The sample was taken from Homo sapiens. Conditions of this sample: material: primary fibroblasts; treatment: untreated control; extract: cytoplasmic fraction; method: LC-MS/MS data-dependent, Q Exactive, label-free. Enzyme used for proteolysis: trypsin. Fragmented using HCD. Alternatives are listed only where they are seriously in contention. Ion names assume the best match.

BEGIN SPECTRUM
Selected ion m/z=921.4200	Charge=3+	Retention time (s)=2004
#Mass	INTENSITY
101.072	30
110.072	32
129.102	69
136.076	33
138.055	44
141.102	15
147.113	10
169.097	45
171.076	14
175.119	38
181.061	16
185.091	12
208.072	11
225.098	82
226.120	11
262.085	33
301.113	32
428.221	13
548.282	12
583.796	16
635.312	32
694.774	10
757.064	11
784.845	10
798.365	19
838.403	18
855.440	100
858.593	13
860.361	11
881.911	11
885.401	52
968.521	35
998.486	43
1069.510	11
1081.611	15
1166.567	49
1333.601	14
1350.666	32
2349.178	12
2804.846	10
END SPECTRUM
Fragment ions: y_1 (175.12), y_6 (548.28), y_7 (635.31), y_8 (798.37), y_9 (885.40), y_10 (998.49), y_11 (1069.51), y_12 (1166.57), y_12²⁺ (583.80), y_14 (1350.67), b_2 (262.09), internal PAG (226.12), imm(Q) (101.07), imm(H) (110.07), imm(Y) (136.08)
Candidates, best first: {"NM(+15.99)SPSSGHQSPAGSAPSPALSYSSAGSAR": 0.90}
Mods: oxidation on M2 | Error: +0.7 ppm | Matched intensity: 41% | Bond coverage: 10 of 28 | From protein: Tetratricopeptide repeat protein 28 (TTC28, Q96AY4) | Position in protein: 2305-2333